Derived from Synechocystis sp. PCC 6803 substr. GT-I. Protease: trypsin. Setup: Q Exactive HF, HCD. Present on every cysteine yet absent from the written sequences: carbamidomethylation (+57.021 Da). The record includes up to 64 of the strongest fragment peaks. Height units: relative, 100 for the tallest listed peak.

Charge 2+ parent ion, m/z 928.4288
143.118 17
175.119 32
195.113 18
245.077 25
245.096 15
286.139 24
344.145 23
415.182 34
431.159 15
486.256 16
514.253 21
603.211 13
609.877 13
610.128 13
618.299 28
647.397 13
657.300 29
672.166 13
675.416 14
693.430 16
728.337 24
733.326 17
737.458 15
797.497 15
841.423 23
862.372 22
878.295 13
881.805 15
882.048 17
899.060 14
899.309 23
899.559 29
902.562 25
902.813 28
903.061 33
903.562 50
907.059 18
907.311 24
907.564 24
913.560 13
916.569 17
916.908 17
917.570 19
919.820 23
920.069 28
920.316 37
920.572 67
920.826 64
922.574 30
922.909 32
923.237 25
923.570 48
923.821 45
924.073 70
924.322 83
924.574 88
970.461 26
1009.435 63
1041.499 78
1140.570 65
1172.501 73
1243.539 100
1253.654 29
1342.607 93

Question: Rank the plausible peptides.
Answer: GLDEVVAYFEDWEGAR (confident)

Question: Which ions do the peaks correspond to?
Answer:
- y10, 1243.539
- y11, 1342.607
- y9, 1172.501
- y8, 1009.435
- b4, 415.182
- y1, 175.119
- y5, 618.299
- b3, 286.139
- DEV internal, 344.145
- y7, 862.372
- b5, 514.253
- y6, 733.326
- a2, 143.118
- a5, 486.256
- EDW internal, 431.159

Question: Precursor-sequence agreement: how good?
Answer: Error in ppm: +0.3 (calculated m/z 928.4285).

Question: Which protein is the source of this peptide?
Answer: DNA ligase (ligA, P72588), residues 261 to 276.